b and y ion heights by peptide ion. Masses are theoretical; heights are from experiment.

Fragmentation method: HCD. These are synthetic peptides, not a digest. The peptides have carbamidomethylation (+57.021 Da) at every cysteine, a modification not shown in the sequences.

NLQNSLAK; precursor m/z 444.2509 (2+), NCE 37
147.113	59	y1
218.150	100	y2
228.134	31	b2
331.234	35	y3
356.193	10	b3
418.266	51	y4
532.309	74	y5
660.367	70	y6
670.352	16	b6
773.452	11	y7

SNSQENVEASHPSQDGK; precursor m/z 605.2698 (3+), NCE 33
147.113	5	y1
202.082	73	b2
204.134	46	y2
289.114	28	b3
316.156	4	y6 2+
319.161	9	y3
384.685	7	y7 2+
417.173	2	b4
447.220	3	y4
463.720	14	y9 2+
528.241	29	y10 2+
534.252	8	y5
546.215	2	b5
577.775	23	y11 2+
631.305	100	y6
634.797	37	y12 2+
640.779	2	b12 2+
660.258	1	b6
699.318	51	y13 2+
759.327	2	b7
763.348	10	y14 2+
768.363	14	y7
806.864	36	y15 2+
834.348	2	b16 2+
855.396	18	y8
863.885	1	y16 2+
926.433	22	y9
1055.475	27	y10
1154.544	5	y11
1268.587	5	y12
1397.629	3	y13

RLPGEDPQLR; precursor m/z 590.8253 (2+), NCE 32
175.119	7	y1
270.192	4	b2
288.203	1	y2
383.198	1	b7 2+
424.267	1	b4
447.227	1	b8 2+
456.233	3	y8 2+
503.769	1	b9 2+
512.775	1	y9 2+
513.314	100	y4
553.309	4	b5
628.341	2	y5
668.336	82	b6
757.384	1	y6
765.389	1	b7
814.405	1	y7
893.448	4	b8
911.458	7	y8
1006.532	2	b9
1024.542	3	y9

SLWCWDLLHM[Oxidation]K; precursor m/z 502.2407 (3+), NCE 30
147.113	13	y1
201.123	64	b2
216.107	3	y3 2+
272.649	2	y4 2+
294.148	46	y2
329.191	9	y5 2+
386.705	3	y6 2+
387.203	3	b3
431.207	68	y3
479.744	22	y7 2+
544.291	35	y4
547.233	5	b4
559.760	92	y8 2+
652.799	100	y9 2+
657.375	27	y5
772.402	51	y6
958.482	84	y7
1118.512	27	y8

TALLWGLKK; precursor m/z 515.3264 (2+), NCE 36
147.113	15	y1
173.092	99	b2
275.208	34	y2
286.176	52	b3
316.200	2	y5 2+
372.742	7	y6 2+
388.292	9	y3
399.260	5	b4
429.284	10	y7 2+
442.274	11	b8 2+
445.313	46	y4
464.803	6	y8 2+
585.340	1	b5
631.393	100	y5
642.361	2	b6
744.477	77	y6
857.561	67	y7
928.598	11	y8

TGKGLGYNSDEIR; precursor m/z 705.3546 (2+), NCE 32
159.076	3	b2
175.119	13	y1
287.171	17	b3
288.203	25	y2
344.193	27	b4
417.246	15	y3
457.277	27	b5
514.298	7	b6
532.273	3	y4
619.305	10	y5
626.320	44	y11 2+
654.831	13	y12 2+
677.362	6	b7
733.348	24	y6
896.411	20	y7
953.432	100	y8
993.464	2	b10
1066.516	29	y9
1122.506	3	b11
1123.538	99	y10
1308.654	2	y12

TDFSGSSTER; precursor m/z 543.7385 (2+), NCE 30
175.119	16	y1
217.082	72	b2
304.162	58	y2
362.167	1	y7 2+
364.150	16	b3
405.209	3	y3
435.701	14	y8 2+
451.182	5	b4
492.241	13	y4
508.204	2	b5
579.273	17	y5
636.295	76	y6
723.327	100	y7
870.395	62	y8
985.422	8	y9

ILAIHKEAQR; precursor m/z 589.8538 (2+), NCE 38
175.119	30	y1
227.175	77	b2
298.213	57	b3
303.178	4	y2
316.180	2	y5 2+
374.215	25	y3
384.709	99	y6 2+
411.297	1	b4
441.251	18	y7 2+
476.770	32	y8 2+
503.257	43	y4
533.312	31	y9 2+
548.355	4	b5
631.352	89	y5
676.450	2	b6
768.411	100	y6
805.493	1	b7
881.495	24	y7
952.532	56	y8
1004.589	1	b9
1065.616	8	y9